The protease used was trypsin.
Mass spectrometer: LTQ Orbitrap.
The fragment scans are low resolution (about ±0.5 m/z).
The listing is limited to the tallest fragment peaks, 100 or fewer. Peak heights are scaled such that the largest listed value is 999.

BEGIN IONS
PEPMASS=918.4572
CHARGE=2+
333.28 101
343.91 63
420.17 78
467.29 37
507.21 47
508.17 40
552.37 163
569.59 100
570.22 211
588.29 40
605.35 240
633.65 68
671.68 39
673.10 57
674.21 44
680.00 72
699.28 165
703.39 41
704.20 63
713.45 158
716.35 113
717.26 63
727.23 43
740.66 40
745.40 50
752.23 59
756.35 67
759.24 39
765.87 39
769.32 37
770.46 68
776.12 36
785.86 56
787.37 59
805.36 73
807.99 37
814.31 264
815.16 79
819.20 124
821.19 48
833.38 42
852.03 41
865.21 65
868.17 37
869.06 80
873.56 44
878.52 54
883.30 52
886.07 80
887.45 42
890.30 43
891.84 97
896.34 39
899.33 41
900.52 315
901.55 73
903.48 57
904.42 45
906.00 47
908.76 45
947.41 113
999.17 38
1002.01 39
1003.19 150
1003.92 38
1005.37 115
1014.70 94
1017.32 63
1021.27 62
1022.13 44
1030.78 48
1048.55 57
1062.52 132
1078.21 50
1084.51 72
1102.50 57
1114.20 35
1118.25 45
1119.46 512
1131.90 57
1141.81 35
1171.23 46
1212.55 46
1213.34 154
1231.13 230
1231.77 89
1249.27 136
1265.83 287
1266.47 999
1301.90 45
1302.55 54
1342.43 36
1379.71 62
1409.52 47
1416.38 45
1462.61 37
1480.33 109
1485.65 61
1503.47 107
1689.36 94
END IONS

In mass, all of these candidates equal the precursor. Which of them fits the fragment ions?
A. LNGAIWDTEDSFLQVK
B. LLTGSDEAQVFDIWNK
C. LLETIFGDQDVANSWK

Which one? C, LLETIFGDQDVANSWK. b and y ions with a match: 7 for A, 6 for B and 22 for C.

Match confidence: secure
Labelled peaks:
y11	1266.47
y10	1119.46
y5	605.35
b5	570.22
b6-H2O	699.28
b5-H2O	552.37
b11-H2O	1213.34
y9	1062.52
y7	819.20
y8	947.41
y13	1480.33
b14	1503.47
y2	333.28
b11	1231.77
y3	420.17
b7-H2O	756.35
b9	1017.32
y6	704.20
y12	1379.71
b14-H2O	1485.65
b12	1302.55
y13-H2O	1462.61